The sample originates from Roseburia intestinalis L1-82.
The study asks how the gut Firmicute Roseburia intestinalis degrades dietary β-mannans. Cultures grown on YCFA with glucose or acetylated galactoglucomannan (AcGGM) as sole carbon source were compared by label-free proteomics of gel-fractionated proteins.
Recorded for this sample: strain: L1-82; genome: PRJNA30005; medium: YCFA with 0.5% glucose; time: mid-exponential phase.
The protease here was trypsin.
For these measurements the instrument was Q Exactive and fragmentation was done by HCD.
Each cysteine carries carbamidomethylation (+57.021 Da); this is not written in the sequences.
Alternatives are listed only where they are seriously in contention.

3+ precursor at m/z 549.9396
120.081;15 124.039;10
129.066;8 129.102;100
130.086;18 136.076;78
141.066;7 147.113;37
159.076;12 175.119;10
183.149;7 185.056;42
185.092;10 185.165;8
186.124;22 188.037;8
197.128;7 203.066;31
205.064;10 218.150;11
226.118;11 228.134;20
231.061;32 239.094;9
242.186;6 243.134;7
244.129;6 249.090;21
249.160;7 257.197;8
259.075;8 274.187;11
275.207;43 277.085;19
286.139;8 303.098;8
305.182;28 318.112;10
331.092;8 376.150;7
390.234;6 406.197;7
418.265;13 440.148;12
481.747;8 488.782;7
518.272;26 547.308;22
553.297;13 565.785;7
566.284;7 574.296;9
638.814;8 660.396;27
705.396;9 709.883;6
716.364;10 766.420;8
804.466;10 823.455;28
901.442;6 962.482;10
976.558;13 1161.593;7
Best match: DDAGKFLNAYYDKK - 99%
Mods: none | Molecular formula: C75H110N18O24 | Theoretical neutral mass: 1646.7940 Da | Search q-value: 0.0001 | Protein: Pyruvate, phosphate dikinase (ppdK, A0AAQ2UFV3) | Location: 784-797 | Taxon: Roseburia intestinalis | Precursor neutral mass: 1646.797 Da | Order not fixed by the main ion series: A3-K5, F6-L7, N8-A9
Matched peaks:
120.081;15[imm F] 124.039;10[?]
129.066;8[?] 129.102;100[y1-H2O]
130.086;18[y1-NH3] 136.076;78[imm Y]
141.066;7[?] 147.113;37[y1]
159.076;12[?] 175.119;10[?]
183.149;7[?] 185.056;42[?]
185.092;10[?] 185.165;8[?]
186.124;22[?] 188.037;8[?]
197.128;7[?] 203.066;31[a2]
205.064;10[?] 218.150;11[?]
226.118;11[?] 228.134;20[?]
231.061;32[b2] 239.094;9[?]
242.186;6[?] 243.134;7[?]
244.129;6[?] 249.090;21[?]
249.160;7[?] 257.197;8[y2-H2O]
259.075;8[?] 274.187;11[?]
275.207;43[y2] 277.085;19[?]
286.139;8[?] 303.098;8[?]
305.182;28[?] 318.112;10[?]
331.092;8[?] 376.150;7[?]
390.234;6[y3] 406.197;7[?]
418.265;13[?] 440.148;12[?]
481.747;8[?] 488.782;7[?]
518.272;26[?] 547.308;22[?]
553.297;13[y4] 565.785;7[?]
566.284;7[?] 574.296;9[?]
638.814;8[?] 660.396;27[?]
705.396;9[?] 709.883;6[?]
716.364;10[y5] 766.420;8[?]
804.466;10[?] 823.455;28[?]
901.442;6[y7] 962.482;10[?]
976.558;13[?] 1161.593;7[y9]
Likely interfering peptide: M[Oxidation]EYIEISAK [z=2] - y2 at 218.150, b2 at 277.085, y3 at 305.182, y4 at 418.265, b3 at 440.148, y5 at 547.308, y6 at 660.396, y7 at 823.455